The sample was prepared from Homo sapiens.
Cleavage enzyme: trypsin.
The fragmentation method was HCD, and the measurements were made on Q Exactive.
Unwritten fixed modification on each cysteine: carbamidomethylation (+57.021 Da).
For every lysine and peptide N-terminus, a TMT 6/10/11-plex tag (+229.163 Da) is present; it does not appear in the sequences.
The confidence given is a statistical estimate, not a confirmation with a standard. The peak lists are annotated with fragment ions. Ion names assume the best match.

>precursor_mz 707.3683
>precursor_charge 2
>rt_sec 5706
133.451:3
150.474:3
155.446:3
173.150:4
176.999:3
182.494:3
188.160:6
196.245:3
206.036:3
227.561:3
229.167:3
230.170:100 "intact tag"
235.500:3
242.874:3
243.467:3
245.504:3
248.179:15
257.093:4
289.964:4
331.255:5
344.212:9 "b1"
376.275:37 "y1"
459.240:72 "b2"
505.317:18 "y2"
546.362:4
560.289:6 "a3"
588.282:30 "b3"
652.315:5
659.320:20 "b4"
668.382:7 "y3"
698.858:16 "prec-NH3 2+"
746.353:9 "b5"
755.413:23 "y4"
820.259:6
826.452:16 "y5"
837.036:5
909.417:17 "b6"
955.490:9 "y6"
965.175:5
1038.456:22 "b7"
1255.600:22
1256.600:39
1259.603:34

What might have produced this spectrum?
NDEASYEK
ID confidence: firm, 99%

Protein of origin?
Enhancer of polycomb homolog 1 (EPC1, Q9H2F5), residues 226 to 233; it is shared, with other genes numbering 1.

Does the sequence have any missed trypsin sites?
Count: 0.

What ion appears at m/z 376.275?
m/z 376.275 = y1; the last residue (K), charge 1+.

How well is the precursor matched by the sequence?
The error is +2.2 ppm, given a calculated m/z of 707.3667.